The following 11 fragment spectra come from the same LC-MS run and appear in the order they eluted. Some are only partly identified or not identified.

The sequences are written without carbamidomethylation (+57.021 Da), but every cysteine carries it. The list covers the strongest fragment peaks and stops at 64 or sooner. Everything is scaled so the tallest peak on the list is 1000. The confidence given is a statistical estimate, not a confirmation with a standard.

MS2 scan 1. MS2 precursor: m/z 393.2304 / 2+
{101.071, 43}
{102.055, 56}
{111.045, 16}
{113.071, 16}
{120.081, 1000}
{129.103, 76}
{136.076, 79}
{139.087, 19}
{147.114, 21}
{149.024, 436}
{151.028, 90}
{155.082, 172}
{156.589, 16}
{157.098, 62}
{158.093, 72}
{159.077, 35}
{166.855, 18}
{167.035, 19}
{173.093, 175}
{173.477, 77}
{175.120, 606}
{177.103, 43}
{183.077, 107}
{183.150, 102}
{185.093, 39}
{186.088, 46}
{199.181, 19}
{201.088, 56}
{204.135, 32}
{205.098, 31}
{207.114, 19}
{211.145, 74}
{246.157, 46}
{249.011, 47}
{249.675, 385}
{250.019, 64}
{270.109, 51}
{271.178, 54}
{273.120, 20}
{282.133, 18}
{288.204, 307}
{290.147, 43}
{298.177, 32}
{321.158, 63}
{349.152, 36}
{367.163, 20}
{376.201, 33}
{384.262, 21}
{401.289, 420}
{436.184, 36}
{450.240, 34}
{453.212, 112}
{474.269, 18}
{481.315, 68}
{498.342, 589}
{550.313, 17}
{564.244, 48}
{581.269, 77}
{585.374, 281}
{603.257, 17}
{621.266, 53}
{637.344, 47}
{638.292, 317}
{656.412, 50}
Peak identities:
| m/z | ion |
|---|---|
| 175.120 | y1 |
| 498.342 | y4 |
| 401.289 | y3 |
| 249.675 | y4^2+ |
| 288.204 | y2 |
| 585.374 | y5 |
| 173.093 | a2 |
| 183.077 | b2-18 |
| 183.150 | int. PL-28 |
| 211.145 | int. PL |
| 158.093 | y1-17 |
| 481.315 | y4-17 |
| 157.098 | int. SP-28 |
| 201.088 | b2 |
| 102.055 | a1 |
| 271.178 | y2-17 |
| 270.109 | b3-18 |
| 656.412 | y6 |
| 185.093 | int. SP |
| 159.077 | int. AS |
| 298.177 | int. SPL |
| 384.262 | y3-17 |
| 367.163 | b4-18 |
Peptide matches:
1) EASPLIR, 99%
Mods: none
Formula: C34H60N10O11
Neutral mass: 784.446 Da

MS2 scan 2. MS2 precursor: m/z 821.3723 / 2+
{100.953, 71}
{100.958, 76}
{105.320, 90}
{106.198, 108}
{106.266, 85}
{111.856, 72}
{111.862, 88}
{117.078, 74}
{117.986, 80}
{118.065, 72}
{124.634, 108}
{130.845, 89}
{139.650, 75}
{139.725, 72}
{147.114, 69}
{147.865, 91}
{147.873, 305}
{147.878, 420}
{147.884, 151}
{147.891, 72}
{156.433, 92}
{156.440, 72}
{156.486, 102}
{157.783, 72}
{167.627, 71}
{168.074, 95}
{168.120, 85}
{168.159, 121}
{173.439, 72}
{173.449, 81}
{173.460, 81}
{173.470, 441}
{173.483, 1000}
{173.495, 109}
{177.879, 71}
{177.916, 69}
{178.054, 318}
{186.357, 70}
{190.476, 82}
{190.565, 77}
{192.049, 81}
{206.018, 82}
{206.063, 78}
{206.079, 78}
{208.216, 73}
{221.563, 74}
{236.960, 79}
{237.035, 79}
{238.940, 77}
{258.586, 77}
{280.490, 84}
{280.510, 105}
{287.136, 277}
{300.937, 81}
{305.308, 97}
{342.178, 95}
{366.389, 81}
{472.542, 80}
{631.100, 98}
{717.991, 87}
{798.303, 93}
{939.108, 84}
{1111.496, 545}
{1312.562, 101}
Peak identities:
| m/z | ion |
|---|---|
| 1111.496 | y11 |
| 287.136 | b3 |
| 147.114 | y1 |
Peptide matches:
1) TANMLPACSGSYNAGK, 35%
Neutral mass: 1640.730 Da

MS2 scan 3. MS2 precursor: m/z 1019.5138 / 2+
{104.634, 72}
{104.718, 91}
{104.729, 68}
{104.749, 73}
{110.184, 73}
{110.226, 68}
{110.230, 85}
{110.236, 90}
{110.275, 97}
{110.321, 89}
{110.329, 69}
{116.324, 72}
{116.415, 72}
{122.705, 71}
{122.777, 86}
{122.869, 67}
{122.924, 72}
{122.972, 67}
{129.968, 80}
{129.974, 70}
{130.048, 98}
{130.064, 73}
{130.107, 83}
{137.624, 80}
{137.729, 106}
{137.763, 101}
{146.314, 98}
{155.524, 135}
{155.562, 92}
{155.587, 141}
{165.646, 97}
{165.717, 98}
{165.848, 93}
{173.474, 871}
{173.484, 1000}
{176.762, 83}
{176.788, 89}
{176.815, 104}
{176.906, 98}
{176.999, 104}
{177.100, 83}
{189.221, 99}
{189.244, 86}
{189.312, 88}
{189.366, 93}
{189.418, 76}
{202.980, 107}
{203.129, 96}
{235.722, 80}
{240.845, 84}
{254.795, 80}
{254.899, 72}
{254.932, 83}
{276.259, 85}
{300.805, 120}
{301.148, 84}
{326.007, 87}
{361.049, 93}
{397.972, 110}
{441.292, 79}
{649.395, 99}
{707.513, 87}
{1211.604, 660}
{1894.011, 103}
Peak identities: no ion series assigned
Peptide matches: unassigned
Neutral mass: 2037.013 Da

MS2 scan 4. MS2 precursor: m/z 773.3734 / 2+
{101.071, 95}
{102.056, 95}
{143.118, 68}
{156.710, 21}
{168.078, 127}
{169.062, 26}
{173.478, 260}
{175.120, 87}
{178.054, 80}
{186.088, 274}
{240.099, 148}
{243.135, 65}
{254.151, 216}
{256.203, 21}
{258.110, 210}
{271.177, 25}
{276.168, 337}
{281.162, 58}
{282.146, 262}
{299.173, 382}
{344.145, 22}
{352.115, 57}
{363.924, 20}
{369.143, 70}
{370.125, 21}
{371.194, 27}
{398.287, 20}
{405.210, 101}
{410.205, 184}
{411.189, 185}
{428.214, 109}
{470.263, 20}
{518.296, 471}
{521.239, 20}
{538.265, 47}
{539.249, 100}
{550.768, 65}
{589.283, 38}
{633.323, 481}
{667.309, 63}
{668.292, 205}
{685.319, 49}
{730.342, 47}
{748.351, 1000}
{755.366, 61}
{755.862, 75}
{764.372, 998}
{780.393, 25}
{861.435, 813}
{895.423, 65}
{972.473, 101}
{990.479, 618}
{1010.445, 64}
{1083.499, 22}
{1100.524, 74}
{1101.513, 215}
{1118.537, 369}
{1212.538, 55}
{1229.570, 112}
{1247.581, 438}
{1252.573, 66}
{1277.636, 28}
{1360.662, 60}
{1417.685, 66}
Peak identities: no ion series assigned
Peptide matches: none found
Neutral mass: 1544.732 Da

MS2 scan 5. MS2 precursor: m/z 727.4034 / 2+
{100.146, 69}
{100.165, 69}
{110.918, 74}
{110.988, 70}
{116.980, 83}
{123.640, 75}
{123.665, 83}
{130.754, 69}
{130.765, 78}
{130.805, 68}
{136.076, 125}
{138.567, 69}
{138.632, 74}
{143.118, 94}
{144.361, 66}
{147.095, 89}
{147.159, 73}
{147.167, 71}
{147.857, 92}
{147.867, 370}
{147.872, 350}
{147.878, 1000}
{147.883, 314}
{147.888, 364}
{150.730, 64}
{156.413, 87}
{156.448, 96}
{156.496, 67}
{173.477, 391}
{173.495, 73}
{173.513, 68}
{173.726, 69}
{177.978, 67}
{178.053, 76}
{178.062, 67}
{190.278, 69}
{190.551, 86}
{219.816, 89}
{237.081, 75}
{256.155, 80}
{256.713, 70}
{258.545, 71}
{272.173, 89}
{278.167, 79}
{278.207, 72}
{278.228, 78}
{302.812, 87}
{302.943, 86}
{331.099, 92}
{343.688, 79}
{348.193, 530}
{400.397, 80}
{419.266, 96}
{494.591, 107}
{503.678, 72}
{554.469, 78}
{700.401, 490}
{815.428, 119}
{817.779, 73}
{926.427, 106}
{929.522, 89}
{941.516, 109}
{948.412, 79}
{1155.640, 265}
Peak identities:
| m/z | ion |
|---|---|
| 700.401 | y6 |
| 1155.640 | y11 |
| 815.428 | y7 |
| 143.118 | a2 |
Peptide matches:
1) VAQGGLLDPVTVER, 60%
Neutral mass: 1452.792 Da

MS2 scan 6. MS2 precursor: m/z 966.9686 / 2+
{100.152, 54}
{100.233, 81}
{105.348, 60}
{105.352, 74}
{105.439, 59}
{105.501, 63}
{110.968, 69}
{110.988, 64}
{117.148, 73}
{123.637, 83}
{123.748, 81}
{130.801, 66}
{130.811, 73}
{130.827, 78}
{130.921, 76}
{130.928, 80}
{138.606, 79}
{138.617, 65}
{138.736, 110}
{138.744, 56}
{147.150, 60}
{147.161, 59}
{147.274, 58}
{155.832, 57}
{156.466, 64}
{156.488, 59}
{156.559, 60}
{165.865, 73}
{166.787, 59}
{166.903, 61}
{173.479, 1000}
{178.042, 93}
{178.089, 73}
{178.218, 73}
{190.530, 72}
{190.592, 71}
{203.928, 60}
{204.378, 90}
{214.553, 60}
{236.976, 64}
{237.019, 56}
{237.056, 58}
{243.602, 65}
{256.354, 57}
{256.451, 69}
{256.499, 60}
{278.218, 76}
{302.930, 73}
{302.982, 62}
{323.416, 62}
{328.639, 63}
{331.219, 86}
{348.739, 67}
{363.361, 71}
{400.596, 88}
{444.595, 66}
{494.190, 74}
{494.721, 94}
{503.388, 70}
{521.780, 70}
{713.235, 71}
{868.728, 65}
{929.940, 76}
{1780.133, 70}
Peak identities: no ion series assigned
Peptide matches: none found
Neutral mass: 1931.923 Da

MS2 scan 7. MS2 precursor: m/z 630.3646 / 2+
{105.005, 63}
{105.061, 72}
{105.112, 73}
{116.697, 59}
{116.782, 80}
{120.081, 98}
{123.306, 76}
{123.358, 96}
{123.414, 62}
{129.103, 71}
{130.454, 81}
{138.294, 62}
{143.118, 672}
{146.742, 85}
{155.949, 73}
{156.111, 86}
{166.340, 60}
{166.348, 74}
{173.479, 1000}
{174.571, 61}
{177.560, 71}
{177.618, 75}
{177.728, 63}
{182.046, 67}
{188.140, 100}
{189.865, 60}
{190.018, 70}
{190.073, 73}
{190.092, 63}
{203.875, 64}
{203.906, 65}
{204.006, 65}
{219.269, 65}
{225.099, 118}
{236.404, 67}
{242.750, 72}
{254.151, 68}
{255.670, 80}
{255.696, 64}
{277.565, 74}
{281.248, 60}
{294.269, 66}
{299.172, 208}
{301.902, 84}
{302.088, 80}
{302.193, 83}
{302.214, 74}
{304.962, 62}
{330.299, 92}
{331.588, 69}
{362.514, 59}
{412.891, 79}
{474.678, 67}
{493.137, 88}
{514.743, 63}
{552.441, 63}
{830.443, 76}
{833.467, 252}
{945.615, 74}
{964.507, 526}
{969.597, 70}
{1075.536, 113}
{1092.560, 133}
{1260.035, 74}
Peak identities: no ion series assigned
Peptide matches:
1) KLLERSWATR, 60%
Neutral mass: 1258.715 Da

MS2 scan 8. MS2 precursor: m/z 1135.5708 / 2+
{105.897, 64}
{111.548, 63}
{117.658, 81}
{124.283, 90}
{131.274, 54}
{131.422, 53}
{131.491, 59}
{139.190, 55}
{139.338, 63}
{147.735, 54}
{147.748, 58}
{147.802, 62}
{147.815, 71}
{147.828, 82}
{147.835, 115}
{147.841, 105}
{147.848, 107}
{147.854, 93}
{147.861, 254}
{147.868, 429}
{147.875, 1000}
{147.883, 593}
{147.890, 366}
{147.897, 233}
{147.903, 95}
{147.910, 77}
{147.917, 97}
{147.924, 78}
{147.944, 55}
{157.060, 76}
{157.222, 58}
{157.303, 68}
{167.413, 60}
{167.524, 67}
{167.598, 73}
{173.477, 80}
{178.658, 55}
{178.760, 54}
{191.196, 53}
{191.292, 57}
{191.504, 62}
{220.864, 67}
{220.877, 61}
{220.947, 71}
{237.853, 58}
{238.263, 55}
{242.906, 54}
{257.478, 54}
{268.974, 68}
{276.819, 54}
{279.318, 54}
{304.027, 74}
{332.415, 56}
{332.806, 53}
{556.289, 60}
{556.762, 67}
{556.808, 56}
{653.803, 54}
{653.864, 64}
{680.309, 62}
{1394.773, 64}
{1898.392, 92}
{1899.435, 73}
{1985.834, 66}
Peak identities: no ion series assigned
Peptide matches: no peptide assigned
Neutral mass: 2269.127 Da

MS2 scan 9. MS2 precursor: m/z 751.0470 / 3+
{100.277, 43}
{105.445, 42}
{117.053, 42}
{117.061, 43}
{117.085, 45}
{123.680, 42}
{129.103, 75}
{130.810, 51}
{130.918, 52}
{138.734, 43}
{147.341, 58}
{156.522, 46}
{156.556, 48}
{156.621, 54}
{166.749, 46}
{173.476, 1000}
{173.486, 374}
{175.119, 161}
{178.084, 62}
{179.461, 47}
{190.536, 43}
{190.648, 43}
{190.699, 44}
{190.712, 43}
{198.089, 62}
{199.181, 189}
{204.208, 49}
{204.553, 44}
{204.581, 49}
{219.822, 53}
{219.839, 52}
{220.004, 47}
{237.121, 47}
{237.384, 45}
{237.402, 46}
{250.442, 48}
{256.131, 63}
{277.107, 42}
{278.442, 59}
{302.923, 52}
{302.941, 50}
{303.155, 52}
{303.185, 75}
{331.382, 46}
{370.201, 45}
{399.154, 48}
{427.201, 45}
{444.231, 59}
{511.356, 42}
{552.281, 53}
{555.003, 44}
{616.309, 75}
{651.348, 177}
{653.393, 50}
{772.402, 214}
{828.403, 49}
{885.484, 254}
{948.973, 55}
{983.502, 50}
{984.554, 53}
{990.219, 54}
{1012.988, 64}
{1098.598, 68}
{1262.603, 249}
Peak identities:
| m/z | ion |
|---|---|
| 1262.603 | y11 |
| 199.181 | a2 |
| 651.348 | y5 |
| 175.119 | y1 |
| 1012.988 | y18^2+ |
| 552.281 | y4 |
Peptide matches:
1) ILDETAAKFPDNDAVVYVDR, 90%
Mods: none
Formula: C100H155N25O34
Neutral mass: 2250.119 Da

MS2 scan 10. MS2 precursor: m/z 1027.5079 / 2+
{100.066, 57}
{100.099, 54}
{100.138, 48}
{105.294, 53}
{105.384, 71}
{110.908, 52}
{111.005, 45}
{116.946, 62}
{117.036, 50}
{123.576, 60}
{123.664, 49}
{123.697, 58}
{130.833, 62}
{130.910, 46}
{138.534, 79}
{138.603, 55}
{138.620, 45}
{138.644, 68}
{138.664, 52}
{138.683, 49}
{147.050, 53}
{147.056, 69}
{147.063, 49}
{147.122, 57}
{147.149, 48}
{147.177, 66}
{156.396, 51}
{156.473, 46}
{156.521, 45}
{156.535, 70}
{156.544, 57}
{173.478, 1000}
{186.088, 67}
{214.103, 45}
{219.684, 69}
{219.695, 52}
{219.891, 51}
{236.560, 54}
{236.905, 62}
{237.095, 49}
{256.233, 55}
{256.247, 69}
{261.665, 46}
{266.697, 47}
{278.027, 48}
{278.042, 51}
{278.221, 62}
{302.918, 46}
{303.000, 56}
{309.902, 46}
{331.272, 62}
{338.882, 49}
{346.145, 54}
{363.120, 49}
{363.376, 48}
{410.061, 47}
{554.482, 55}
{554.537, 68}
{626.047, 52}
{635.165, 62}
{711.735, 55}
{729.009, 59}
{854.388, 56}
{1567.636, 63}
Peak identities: no ion series assigned
Peptide matches: not identified
Neutral mass: 2053.001 Da

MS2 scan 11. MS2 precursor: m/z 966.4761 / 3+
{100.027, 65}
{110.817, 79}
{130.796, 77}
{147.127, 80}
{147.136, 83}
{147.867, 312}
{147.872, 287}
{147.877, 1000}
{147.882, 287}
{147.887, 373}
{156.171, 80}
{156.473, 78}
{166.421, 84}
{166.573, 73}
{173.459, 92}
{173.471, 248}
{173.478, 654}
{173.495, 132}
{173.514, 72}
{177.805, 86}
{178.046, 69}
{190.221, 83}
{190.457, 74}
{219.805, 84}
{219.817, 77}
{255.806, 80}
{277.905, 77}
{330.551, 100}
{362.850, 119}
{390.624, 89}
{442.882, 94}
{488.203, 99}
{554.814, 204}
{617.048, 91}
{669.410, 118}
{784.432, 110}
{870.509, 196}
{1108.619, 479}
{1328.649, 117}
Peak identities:
| m/z | ion |
|---|---|
| 1108.619 | y11 |
| 554.814 | y11^2+ |
| 669.410 | y7 |
| 784.432 | y8 |
Peptide matches:
1) EMAGSEAAQVLGISCADVPQVDAPAALAR, 60%
Neutral mass: 2896.406 Da

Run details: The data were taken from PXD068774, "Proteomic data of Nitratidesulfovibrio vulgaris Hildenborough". Source species: Nitratidesulfovibrio vulgaris str. Hildenborough. Recorded for this sample: strain: Hildenborough DSM 644; material: whole cell pellet; treatment: no sulfamethoxazole; dose: 0 µM; medium: hydrogen, acetate, sulfate; time: day 31, late stationary phase; extract: tryptic digest of crude extract. Digestion enzyme: trypsin. Spectra from Orbitrap Fusion, fragmentation method HCD.